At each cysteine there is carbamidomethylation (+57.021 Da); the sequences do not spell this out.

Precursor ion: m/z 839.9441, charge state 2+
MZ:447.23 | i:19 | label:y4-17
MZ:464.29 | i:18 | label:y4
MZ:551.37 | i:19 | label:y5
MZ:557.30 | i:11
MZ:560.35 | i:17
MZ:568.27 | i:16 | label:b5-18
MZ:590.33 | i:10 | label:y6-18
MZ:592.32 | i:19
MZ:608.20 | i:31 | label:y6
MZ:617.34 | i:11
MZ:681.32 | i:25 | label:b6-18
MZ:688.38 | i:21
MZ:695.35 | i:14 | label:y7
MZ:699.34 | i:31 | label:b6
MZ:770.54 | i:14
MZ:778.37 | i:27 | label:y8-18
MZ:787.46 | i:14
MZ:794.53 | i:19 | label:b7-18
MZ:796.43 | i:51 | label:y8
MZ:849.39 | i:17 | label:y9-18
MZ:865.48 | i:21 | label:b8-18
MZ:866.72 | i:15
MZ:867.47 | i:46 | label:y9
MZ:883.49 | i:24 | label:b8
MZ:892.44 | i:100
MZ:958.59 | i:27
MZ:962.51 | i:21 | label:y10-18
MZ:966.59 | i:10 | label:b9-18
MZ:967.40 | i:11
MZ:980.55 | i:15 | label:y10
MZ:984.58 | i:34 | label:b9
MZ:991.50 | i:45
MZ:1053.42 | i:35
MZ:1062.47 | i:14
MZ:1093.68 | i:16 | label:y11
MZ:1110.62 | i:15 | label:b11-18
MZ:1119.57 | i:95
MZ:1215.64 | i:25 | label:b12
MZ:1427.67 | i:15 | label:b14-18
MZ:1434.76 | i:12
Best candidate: TIEEIILATSGSTESK, confident, 99%
Modified residues: none; Precursor mass error: +3.8 ppm; Share of listed intensity explained: 54%; Cleavages seen: 8 of 15; Source protein: Superoxide dismutase (FeSODA, Q71S86); Organism: Leishmania donovani; Neutral mass: 1677.874 Da; Stretches of unproven order: T1-I5, T13-K16

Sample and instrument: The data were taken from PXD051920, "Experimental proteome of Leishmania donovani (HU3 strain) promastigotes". Taxon: Leishmania donovani. Conditions of this sample: strain: HU3; material: promastigote cells; time: mid-logarithmic growth phase; medium: RPMI with 10% fetal bovine serum and hemin. The peptides come from proteins digested with trypsin. For these measurements the instrument was LTQ Orbitrap Velos. Fragment masses are of low resolution, good to about 0.5 m/z.